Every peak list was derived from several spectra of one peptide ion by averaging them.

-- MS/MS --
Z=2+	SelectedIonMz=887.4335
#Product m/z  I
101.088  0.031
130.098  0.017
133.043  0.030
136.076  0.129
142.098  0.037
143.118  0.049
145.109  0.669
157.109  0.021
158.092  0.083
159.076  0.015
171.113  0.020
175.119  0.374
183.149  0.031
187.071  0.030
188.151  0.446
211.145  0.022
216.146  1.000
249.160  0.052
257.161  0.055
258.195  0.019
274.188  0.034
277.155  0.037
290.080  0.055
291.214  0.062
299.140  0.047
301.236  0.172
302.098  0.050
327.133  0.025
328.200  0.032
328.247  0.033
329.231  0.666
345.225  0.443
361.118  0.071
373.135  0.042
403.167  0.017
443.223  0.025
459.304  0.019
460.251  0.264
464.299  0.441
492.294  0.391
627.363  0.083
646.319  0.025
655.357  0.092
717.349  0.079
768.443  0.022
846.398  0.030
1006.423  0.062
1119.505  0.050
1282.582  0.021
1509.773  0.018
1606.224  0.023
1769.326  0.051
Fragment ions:
175.119  y(1) +R
274.188  y(2) +V
345.225  y(3) +A
460.251  y(4) +D
646.319  y(6) +AD
717.349  y(7) +A
846.398  y(8) +E
1006.423  y(9) +C(+57.02)
1119.505  y(10) +L
1282.582  y(11) +Y
216.146  b(1) +(+144.10)-A
329.231  b(2) +L
492.294  b(3) +Y
655.357  b(4) +Y
768.443  b(5) +L
157.109  y(1)-H2O
158.092  y(1)-NH3
257.161  y(2)-NH3
328.200  y(3)-NH3
443.223  y(4)-NH3
188.151  a(1)
301.236  a(2)
464.299  a(3)
627.363  a(4)
143.118  internal AV-CO
159.076  internal AD-CO
171.113  internal AV
187.071  internal AD
249.160  internal LY-CO
277.155  internal LY
290.080  internal C(+57.02)E
299.140  internal YY-CO
302.098  internal ADD
327.133  internal YY
361.118  internal C(+57.02)EA
373.135  internal AADD
403.167  internal LC(+57.02)E
133.043  C(cam) immonium
136.076  Y immonium
145.109  whole tag
Putative peptide: (+144.10)-ALYYLC(+57.02)EAADDAVR (confidence 0.99)
Mods: an iTRAQ 4-plex tag on the N-terminus and carbamidomethylation on C6; Molecular formula: C75[13C]3H120N19[15N]O25S; Monoisotopic mass: 1772.8525 Da; Matched intensity: 95%

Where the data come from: Sampled organism(s): Arabidopsis thaliana. Spectra were acquired by HCD fragmentation.